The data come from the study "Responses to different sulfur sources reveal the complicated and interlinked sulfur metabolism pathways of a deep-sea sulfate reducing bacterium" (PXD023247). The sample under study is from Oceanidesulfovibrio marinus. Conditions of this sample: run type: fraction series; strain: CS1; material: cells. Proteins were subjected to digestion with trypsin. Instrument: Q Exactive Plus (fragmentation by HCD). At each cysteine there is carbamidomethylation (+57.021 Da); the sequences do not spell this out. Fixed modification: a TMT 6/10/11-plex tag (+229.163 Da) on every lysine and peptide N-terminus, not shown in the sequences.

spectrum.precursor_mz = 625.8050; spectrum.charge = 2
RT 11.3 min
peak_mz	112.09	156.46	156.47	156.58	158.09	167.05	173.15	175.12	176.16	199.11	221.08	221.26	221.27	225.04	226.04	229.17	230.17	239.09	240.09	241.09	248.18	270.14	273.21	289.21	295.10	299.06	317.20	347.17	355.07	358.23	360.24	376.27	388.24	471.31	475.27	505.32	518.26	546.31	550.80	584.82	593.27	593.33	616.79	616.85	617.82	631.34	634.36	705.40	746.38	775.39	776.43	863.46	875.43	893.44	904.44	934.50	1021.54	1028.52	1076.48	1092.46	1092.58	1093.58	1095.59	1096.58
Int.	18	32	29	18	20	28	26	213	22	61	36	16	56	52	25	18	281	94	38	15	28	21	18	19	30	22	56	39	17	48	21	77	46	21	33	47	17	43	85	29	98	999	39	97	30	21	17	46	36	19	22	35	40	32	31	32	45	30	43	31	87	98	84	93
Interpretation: AGCIGSEGDR
Reliability: leaning, 75%
Lower-ranked matches: none of these (doubtful, 25%)
Observed mass: 1249.595 Da
Peak assignments: 230.17: whole tag, 175.12: y1, 358.23: b2, 1076.48: b9, 616.79: p-H2O^2, 347.17: y3, 904.44: b7, 631.34: b4, 158.09: y1-NH3, 775.39: b6, 273.21: a1, 112.09: imm. R-NH3, 518.26: b3